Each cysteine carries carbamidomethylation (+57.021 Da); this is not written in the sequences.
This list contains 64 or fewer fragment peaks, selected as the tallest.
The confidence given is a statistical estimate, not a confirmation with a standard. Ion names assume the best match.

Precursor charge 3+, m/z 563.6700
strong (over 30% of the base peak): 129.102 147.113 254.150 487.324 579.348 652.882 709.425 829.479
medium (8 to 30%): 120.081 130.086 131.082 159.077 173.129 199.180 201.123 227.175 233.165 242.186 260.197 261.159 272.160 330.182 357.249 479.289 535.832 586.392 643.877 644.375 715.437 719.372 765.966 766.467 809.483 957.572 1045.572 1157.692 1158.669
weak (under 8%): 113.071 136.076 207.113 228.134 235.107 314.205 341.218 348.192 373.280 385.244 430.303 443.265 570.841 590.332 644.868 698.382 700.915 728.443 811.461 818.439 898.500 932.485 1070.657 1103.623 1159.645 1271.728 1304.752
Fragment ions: 147.113 (y1 +K) | 260.197 (y2 +I) | 373.280 (y3 +L) | 430.303 (y4 +G) | 487.324 (y5 +G) | 586.392 (y6 +V) | 715.437 (y7 +E) | 829.479 (y8 +N) | 957.572 (y9 +K) | 479.289 (y9++) | 1070.657 (y10 +L) | 535.832 (y10++) | 1157.692 (y11 +S) | 579.348 (y11++) | 1304.752 (y12 +F) | 652.882 (y12++) | 709.425 (y13++ +I) | 765.966 (y14++ +L) | 809.483 (y15++ +S) | 159.077 (b2 +AS) | 272.160 (b3 +L) | 385.244 (b4 +I) | 129.102 (y1-H2O) | 130.086 (y1-NH3) | 242.186 (y2-H2O) | 811.461 (y8-H2O) | 643.877 (y12-H2O++) | 644.375 (y12-NH3++) | 700.915 (y13-NH3++) | 254.150 (b3-H2O) | 131.082 (a2) | 357.249 (a4) | 173.129 (internal SL-CO) | 199.180 (internal LI-CO) | 201.123 (internal SL) | 207.113 (internal FS-CO) | 227.175 (internal LI) | 228.134 (internal GGL) | 233.165 (internal IF-CO) | 235.107 (internal FS) | 261.159 (internal IF) | 314.205 (internal SLI) | 330.182 (internal IFS-H2O) | 341.218 (internal GGLI) | 348.192 (internal IFS) | 120.081 (imm F) | 766.467 (y14++ isotope)
Top hit: ASLIFSLKNEVGGLIK, probability 99%
Modifications: none
Calculated mass: 1687.9873 Da
Error: +0.5 ppm
Measured neutral mass: 1687.988 Da

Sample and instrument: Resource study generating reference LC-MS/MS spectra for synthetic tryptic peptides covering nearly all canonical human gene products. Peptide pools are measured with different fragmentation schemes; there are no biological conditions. Conditions of this sample: run type: standard. Fragmentation was carried out by HCD. Material: synthetic peptides.